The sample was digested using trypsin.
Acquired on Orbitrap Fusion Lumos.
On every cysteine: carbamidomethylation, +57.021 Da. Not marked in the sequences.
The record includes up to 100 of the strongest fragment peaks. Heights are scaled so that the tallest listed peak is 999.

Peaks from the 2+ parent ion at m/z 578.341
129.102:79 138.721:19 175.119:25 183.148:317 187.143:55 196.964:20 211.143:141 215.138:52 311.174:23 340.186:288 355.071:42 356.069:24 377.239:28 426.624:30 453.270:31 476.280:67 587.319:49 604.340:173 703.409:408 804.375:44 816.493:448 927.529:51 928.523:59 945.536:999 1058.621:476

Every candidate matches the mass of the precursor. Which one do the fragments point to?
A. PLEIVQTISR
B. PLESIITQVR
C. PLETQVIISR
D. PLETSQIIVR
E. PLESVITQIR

Pick A, PLEIVQTISR. Matched b and y ions stand at 10 for A, 6 for B, 6 for C, 6 for D and 6 for E.

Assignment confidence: high
Explained peaks: y8 (945.536) | y9 (1058.621) | y7 (816.493) | y6 (703.409) | a2 (183.148) | b3 (340.186) | y5 (604.340) | b2 (211.143) | y4 (476.280) | internal-TI-CO (187.143) | internal-TI (215.138) | y8-H2O (927.529) | y5-NH3 (587.319) | b4 (453.270) | y1 (175.119)